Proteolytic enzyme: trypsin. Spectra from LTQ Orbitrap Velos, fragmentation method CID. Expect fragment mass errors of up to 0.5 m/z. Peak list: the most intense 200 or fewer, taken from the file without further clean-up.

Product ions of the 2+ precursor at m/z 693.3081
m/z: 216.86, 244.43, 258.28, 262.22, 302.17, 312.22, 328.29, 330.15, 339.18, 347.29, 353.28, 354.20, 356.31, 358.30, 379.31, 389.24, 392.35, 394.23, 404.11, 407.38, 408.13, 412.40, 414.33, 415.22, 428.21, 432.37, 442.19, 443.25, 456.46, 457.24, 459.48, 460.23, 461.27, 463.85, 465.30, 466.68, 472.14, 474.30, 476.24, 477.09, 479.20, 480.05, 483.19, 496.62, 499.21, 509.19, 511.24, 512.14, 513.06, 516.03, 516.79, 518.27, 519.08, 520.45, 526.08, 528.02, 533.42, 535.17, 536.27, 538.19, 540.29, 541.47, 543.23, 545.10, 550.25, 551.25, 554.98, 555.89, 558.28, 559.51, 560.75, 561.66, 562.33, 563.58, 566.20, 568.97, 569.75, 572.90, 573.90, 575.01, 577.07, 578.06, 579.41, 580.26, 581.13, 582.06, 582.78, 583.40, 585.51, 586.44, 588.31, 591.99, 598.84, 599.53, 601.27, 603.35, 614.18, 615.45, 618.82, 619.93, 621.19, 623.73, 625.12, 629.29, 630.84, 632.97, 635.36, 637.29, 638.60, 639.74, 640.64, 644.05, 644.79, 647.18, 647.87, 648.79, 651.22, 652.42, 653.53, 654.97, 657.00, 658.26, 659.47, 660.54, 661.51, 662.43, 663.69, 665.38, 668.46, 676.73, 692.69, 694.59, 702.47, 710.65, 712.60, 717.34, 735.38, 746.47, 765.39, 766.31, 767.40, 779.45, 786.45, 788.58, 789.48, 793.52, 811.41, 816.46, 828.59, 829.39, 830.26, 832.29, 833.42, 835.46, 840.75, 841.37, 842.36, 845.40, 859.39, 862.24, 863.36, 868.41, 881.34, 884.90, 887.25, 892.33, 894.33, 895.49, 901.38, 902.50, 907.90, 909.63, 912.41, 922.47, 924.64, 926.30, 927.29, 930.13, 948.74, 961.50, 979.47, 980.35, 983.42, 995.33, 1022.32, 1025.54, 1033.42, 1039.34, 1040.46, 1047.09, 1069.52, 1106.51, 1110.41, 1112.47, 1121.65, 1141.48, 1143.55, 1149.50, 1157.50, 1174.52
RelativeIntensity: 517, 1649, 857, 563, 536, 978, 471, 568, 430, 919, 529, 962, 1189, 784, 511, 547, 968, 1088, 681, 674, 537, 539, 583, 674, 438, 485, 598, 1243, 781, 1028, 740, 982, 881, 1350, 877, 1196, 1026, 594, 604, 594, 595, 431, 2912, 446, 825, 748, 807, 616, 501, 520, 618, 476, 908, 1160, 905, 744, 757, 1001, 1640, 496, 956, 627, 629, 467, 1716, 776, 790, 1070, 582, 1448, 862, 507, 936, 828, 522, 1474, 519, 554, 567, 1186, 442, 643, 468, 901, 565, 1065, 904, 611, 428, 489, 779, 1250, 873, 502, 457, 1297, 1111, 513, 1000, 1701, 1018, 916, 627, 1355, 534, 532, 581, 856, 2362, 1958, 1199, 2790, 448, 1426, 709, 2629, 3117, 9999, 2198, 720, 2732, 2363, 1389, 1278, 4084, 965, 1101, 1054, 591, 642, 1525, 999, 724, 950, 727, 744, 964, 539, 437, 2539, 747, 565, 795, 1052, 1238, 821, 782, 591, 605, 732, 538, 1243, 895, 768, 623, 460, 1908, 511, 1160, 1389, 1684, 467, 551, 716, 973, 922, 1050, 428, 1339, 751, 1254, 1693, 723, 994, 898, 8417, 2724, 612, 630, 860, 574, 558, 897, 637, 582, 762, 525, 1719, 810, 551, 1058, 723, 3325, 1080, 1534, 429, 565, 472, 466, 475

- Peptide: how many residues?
  11 residues long.

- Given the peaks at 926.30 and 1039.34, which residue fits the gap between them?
  Subtraction gives 113.04, which matches the residue mass of leucine or isoleucine (L/I) (113.08).

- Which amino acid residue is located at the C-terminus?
  Lysine, written K.

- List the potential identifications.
  QFAIC[+57.0215]DDELM[+15.9949]K
Estimated confidence: near certain

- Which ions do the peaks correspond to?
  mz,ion
926.30,y7
1110.41,y9
651.22,y5
927.29,y7 iso1
766.31,y6
1039.34,y8
536.27,y4
832.29,b7-H2O
443.25,b4-NH3
460.23,b4
1040.46,y8 iso1
767.40,y6 iso1
717.34,b6-H2O
442.19,b4-H2O
1022.32,y8-NH3
330.15,b3-NH3

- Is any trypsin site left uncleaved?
  The peptide contains none.